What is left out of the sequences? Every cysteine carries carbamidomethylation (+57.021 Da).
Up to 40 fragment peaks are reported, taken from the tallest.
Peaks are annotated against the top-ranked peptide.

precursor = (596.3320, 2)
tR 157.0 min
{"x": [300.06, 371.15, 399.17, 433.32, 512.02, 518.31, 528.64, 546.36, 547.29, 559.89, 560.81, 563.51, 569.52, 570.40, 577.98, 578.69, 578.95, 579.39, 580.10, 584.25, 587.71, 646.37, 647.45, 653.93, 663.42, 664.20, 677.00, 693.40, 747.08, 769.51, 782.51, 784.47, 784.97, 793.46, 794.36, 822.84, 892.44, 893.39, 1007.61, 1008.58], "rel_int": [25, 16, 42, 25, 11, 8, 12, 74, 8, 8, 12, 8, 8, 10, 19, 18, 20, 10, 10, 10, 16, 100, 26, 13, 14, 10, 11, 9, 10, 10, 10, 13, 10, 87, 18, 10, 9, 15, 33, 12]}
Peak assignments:
646.37: y5
793.46: y6
892.44: y7
1007.61: y8
560.81: y9²⁺
300.06: b3
399.17: b4
546.36: b5
371.15: a4
547.29: b5 M+1
647.45: y5 M+1
794.36: y6 M+1
1008.58: y8 M+1
ID: AIDVFPQFVR
Est. probability: 99%
Also possible: none found
Modifications: none; Monoisotopic mass: 1190.6448 Da; Precursor error: +3.9 ppm; Matched intensity: 58%; Backbone bonds with an ion: 5 of 9; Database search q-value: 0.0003; Protein's organism: Escherichia coli; Precursor neutral mass: 1190.649 Da

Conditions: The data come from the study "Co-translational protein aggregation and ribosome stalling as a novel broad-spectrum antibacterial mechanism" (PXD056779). The sample comes from Escherichia coli. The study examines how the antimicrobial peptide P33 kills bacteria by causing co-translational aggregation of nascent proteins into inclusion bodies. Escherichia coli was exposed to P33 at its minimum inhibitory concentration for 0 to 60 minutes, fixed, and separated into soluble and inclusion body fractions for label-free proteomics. Recorded for this sample: material: cells. Peptides were produced with trypsin as the protease. These spectra were measured on LTQ Orbitrap Elite. Fragments were measured at unit resolution, so match them within 0.5 m/z.